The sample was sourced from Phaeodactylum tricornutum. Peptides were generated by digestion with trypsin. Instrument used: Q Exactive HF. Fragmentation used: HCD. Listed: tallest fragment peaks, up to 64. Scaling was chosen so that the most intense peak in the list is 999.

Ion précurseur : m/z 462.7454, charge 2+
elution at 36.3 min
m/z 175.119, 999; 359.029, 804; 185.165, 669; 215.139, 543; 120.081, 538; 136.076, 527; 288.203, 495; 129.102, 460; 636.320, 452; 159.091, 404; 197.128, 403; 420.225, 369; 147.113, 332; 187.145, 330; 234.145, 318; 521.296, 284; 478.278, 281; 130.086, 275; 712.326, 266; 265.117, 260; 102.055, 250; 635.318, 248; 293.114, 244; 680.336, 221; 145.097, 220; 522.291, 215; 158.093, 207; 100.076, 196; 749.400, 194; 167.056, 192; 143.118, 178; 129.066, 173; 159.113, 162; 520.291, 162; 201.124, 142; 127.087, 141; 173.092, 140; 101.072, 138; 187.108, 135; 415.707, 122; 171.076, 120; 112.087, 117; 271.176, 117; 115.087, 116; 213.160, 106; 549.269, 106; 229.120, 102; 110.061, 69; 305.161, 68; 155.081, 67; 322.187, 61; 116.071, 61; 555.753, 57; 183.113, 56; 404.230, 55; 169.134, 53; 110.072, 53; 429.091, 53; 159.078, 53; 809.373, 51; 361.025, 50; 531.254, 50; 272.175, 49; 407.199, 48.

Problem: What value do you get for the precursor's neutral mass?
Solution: From (m/z − 1.00728) × 2 we get 923.476 Da.

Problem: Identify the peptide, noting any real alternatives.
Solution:
1. VIYEWSK [0.99]

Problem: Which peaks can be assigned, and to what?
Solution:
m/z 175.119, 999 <unknown>; 359.029, 804 <unknown>; 185.165, 669 <a2>; 215.139, 543 <unknown>; 120.081, 538 <unknown>; 136.076, 527 <imm Y>; 288.203, 495 <unknown>; 129.102, 460 <y1-H2O>; 636.320, 452 <unknown>; 159.091, 404 <imm W>; 197.128, 403 <unknown>; 420.225, 369 <y3>; 147.113, 332 <y1>; 187.145, 330 <unknown>; 234.145, 318 <y2>; 521.296, 284 <unknown>; 478.278, 281 <unknown>; 130.086, 275 <y1-NH3>; 712.326, 266 <y5>; 265.117, 260 <unknown>; 102.055, 250 <imm E>; 635.318, 248 <unknown>; 293.114, 244 <unknown>; 680.336, 221 <unknown>; 145.097, 220 <unknown>; 522.291, 215 <unknown>; 158.093, 207 <unknown>; 100.076, 196 <unknown>; 749.400, 194 <unknown>; 167.056, 192 <unknown>; 143.118, 178 <unknown>; 129.066, 173 <unknown>; 159.113, 162 <unknown>; 520.291, 162 <unknown>; 201.124, 142 <unknown>; 127.087, 141 <unknown>; 173.092, 140 <unknown>; 101.072, 138 <unknown>; 187.108, 135 <unknown>; 415.707, 122 <unknown>; 171.076, 120 <unknown>; 112.087, 117 <unknown>; 271.176, 117 <unknown>; 115.087, 116 <unknown>; 213.160, 106 <b2>; 549.269, 106 <y4>; 229.120, 102 <unknown>; 110.061, 69 <unknown>; 305.161, 68 <unknown>; 155.081, 67 <unknown>; 322.187, 61 <unknown>; 116.071, 61 <unknown>; 555.753, 57 <unknown>; 183.113, 56 <unknown>; 404.230, 55 <unknown>; 169.134, 53 <unknown>; 110.072, 53 <unknown>; 429.091, 53 <unknown>; 159.078, 53 <unknown>; 809.373, 51 <unknown>; 361.025, 50 <unknown>; 531.254, 50 <y4-H2O>; 272.175, 49 <unknown>; 407.199, 48 <unknown>.

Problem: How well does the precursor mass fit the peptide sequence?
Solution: Calc. m/z 462.7449, error +1.1 ppm.

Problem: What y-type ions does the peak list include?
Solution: y1, y2, y3, y4 and y5.

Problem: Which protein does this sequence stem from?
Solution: CMP/dCMP-type deaminase domain-containing protein (PTTT1_LOCUS16668, A0A8J9X2W0), residues 91 to 97.

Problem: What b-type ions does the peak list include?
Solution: b2.